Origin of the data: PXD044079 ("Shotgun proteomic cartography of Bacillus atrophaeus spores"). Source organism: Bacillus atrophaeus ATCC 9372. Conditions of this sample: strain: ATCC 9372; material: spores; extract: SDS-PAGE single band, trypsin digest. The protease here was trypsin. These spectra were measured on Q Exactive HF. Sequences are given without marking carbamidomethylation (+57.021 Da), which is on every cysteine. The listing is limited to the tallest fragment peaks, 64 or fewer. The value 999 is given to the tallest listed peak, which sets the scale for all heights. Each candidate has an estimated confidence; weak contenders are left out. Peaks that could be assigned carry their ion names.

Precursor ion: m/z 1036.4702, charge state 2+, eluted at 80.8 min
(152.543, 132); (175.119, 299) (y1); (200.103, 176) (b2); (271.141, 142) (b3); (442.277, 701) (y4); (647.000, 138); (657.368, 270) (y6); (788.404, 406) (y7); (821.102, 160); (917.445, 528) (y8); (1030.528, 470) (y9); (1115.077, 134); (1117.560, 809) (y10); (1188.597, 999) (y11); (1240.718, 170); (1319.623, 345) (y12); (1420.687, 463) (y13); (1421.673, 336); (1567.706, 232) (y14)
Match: AQASM(ox)M(ox)TMASLEMTNPAVR
P(correct): 99%
PTMs: oxidation on M5 and oxidation on M6
Chemical formula: C82H142N24O30S4
Monoisotopic mass: 2070.9207 Da
Precursor error: +2.5 ppm
Share of listed intensity explained: 85%
Species: Bacillus atrophaeus
Order not shown by the fragments: A1-Q2, S4-M5, T14-N15, P16-V18